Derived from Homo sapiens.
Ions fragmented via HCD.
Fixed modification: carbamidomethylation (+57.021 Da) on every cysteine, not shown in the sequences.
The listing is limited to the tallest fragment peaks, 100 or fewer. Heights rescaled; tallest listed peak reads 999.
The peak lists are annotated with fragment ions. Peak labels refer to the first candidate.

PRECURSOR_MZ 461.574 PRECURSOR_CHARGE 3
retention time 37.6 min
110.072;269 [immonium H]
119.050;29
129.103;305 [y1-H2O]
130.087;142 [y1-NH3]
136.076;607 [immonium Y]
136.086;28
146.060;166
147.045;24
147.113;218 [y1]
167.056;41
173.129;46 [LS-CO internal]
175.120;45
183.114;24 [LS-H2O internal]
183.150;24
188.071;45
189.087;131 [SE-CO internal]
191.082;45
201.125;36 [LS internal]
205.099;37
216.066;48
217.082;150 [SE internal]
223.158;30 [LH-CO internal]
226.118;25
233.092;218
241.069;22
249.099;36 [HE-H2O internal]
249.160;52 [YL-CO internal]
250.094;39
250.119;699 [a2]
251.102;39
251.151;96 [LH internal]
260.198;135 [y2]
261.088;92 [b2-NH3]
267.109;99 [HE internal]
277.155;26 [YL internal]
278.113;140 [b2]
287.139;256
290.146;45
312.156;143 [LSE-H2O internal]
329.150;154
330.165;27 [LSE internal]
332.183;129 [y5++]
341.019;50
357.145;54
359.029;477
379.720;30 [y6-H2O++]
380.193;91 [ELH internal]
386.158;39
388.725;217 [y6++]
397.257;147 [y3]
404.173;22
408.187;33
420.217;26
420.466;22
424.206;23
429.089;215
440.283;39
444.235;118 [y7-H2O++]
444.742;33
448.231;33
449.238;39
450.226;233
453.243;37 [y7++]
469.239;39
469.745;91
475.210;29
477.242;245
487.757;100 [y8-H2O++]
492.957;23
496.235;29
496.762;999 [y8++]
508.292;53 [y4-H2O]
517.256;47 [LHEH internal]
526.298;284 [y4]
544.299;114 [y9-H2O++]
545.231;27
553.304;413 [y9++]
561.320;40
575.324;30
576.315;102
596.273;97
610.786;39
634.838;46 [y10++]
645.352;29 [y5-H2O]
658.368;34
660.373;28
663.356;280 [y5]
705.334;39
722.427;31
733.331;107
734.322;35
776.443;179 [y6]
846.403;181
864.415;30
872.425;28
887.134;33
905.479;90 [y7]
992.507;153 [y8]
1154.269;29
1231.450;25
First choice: NYLSELHEHLK [almost certain, 99%]
PTMs: none
Matched intensity: 63%
Cleavages seen: 10 of 10
Protein's organism: Homo sapiens
Order not shown by the fragments: none